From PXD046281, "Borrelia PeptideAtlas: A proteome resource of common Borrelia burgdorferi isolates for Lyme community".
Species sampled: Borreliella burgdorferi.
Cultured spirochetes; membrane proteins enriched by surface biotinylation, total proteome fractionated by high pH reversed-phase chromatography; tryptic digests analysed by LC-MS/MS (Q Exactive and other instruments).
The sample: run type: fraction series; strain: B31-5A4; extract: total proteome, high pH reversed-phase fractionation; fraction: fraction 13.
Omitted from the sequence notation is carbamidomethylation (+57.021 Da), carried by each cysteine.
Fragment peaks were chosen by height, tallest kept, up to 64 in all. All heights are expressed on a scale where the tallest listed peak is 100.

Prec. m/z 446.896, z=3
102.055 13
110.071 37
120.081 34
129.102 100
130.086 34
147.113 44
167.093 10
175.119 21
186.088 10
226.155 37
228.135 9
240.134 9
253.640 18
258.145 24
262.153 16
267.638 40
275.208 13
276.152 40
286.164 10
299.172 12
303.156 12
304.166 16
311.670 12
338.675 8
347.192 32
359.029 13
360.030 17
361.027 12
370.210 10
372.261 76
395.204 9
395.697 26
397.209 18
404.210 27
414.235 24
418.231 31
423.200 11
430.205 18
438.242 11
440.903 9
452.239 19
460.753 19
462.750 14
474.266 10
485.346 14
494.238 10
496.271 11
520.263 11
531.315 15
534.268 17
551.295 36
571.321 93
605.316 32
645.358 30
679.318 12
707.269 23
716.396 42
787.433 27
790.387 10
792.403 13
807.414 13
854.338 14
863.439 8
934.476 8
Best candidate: M[+15.9949]KSNDDFIPKK
Probability correct: 99%
Modifications: oxidation on M1
Identified fragments: {"147.113": "y1", "275.208": "y2", "372.261": "y3", "485.346": "y4", "707.269": "b6", "854.338": "b7", "129.102": "y1-H2O", "130.086": "y1-NH3", "299.172": "b3-CH4SO", "120.081": "imm(F)"}